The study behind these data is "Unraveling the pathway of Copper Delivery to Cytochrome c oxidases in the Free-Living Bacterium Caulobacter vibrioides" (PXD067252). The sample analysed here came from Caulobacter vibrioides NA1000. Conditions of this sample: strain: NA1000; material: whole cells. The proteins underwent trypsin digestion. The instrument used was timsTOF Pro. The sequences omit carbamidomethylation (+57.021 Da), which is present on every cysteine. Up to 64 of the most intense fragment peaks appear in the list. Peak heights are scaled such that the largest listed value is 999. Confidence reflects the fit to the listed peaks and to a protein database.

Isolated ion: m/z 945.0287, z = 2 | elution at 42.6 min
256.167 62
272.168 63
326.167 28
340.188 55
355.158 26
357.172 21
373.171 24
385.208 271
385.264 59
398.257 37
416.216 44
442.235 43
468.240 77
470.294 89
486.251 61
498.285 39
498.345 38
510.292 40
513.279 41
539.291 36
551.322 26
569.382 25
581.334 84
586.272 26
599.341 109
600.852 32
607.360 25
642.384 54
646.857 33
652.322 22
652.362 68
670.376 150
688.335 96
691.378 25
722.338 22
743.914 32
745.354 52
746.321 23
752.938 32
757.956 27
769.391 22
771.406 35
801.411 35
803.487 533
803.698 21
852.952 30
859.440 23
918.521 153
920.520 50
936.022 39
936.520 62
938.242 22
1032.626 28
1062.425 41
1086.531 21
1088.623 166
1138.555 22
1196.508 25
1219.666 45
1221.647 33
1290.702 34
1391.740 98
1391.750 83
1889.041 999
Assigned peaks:
| m/z | ion |
|---|---|
| 272.168 | y_2 |
| 498.345 | y_4 |
| 569.382 | y_5 |
| 803.487 | y_7 |
| 918.521 | y_8 |
| 1088.623 | y_10 |
| 1219.666 | y_11 |
| 1290.702 | y_12 |
| 1391.750 | y_13 |
| 852.952 | y_16^2+ |
| 256.167 | b_3 |
| 385.208 | b_4 |
| 498.285 | b_5 |
| 599.341 | b_6 |
| 670.376 | b_7 |
| 801.411 | b_8 |
| 1086.531 | b_11 |
| 743.914 | y_14-H2O^2+ |
| 581.334 | b_6-H2O |
| 652.362 | b_7-H2O |
| 470.294 | a_5 |
| 642.384 | a_7 |
| 936.022 | precursor-H2O^2+ |
| 936.520 | precursor-NH3^2+ |
| 1889.041 | precursor |
Sequence: LAAEITAMGIDPHALLPR
Estimated probability: 90%
Other candidates: -
Monoisotopic mass: 1888.0241 Da
Share of listed intensity explained: 69%
Backbone bonds with an ion: 12 of 17
Protein: Polar localization protein TipN (tipN, A0A0H3C899)
Residues: 771-788
Neutral mass: 1888.043 Da